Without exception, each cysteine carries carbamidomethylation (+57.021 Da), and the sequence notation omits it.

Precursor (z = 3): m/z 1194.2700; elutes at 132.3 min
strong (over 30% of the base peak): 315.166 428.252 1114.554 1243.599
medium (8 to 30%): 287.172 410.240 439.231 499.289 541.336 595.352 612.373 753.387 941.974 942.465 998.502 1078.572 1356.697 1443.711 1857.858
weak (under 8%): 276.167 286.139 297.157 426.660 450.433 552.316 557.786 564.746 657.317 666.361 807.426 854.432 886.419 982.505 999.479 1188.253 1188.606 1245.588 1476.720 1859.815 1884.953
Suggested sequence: NSLLIAPMPTASTAQILGNNESIEPYTSNIYTR with an M+1 precursor (likely); alternatively NSLLIAPMPTASTAQ(+0.98)ILGNNESIEPYTSNIYTR (unlikely)
A deamidated peptide is hard to tell from a heavier isotope of the unmodified one.
Organism: Homo sapiens
Fragment assignments under the best match: y2 at 276.167, a3 at 287.172, b3-H2O at 297.157, b3 at 315.166, b4-H2O at 410.240, b4 at 428.252, y3 at 439.231, b5 at 541.336, y4 at 552.316, y9++ at 557.786, b6-NH3 at 595.352, b6 at 612.373, y5 at 666.361, y6 at 753.387, y7 at 854.432, y8-H2O at 999.479, y9 at 1114.554, precursor-NH3+++ at 1188.253, y10 at 1243.599, y11 at 1356.697, y12 at 1443.711, y16 at 1857.858

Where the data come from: The biological source of the sample is Homo sapiens. Sample details: material: erythroid cells differentiated from umbilical cord blood; fraction: SCX fraction 4; method: label-free, Q Exactive. For digestion, trypsin was used. Dissociation method: HCD.